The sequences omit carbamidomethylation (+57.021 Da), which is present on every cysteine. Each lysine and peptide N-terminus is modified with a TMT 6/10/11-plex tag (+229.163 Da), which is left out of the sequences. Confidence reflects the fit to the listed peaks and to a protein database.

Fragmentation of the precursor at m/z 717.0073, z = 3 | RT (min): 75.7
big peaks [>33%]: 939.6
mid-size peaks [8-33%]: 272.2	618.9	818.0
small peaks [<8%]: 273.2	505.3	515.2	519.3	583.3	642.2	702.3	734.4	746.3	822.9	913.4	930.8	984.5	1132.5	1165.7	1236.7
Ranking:
* CDLQPGHQAPWDGADPR, fairly high, 90%
Mods: only the fixed ones
Molecular formula: C89[13C]4H138N27[15N]O29S
Monoisotopic mass: 2148.0010 Da
Error: -0.4 ppm
Share of listed intensity explained: 91%
Cleavages seen: 6 of 16
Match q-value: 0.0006
Protein match: Adaptor protein complex 1/2 (AP-1/2) (PAPYR_2423, A0ABQ8UQC8)
Species: Paratrimastix pyriformis
Neutral mass: 2148.000 Da
Residues whose order the peaks leave open: C1-D2, L3-Q4, P5-Q8, P10-D12, G13-D15, P16-R17
Assignments: y2 at 272.2; y5 at 515.2; y8 at 913.4; y9 at 984.5; y13(2+) at 702.3; b2 at 505.3; b4 at 746.3; b8 at 1165.7; b8(2+) at 583.3; b9 at 1236.7; b9(2+) at 618.9; b12(2+) at 818.0; b15(2+) at 939.6

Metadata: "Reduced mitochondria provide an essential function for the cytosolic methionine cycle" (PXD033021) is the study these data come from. This sample is of Paratrimastix pyriformis origin. Sample conditions: material: cells; tmt channels: differential centrifugation subcellular fractions (LOPIT). Cleavage enzyme: trypsin. Precursors were fragmented using CID; instrument: Orbitrap Fusion. MS2 resolution: low (0.5 m/z tolerance).